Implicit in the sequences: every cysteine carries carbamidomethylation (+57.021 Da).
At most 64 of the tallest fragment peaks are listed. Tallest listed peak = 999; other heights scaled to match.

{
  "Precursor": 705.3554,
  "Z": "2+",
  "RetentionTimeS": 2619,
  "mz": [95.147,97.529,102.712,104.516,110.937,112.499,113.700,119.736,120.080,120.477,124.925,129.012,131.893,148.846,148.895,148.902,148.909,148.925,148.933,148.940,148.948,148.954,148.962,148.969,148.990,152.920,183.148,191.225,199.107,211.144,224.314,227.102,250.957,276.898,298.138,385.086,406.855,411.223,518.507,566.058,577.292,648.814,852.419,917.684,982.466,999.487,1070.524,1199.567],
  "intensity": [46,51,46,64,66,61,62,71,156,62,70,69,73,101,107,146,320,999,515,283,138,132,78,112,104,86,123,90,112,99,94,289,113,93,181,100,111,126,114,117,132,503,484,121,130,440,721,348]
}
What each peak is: 1070.524 [y9]; 648.814 [y11^2+]; 852.419 [y7]; 999.487 [y8]; 1199.567 [y10]; 298.138 [internal PQ[Deamidated]A]; 120.080 [imm(F)]; 577.292 [y5]; 982.466 [y8-NH3]; 411.223 [b4]; 183.148 [a2]; 211.144 [b2]
Peptide: LPQ[Deamidated]AFFQEVSSR
Conf.: 99%
Runners-up: none in contention
Formula: C64H96N16O20 | Bonds covered: 6 of 11 | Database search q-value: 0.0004 | Protein match: Protein translocase subunit SecY (secY, A0A0H5B617) | Position in protein: 197-208 | Taxon: Prevotella intermedia | Order not shown by the fragments: F6-Q7, E8-R12

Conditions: Sample organism: Prevotella intermedia ATCC 25611 = DSM 20706. Conditions of this sample: strain: ATCC 25611. Protein cleavage by trypsin. The instrument was Orbitrap Fusion Lumos.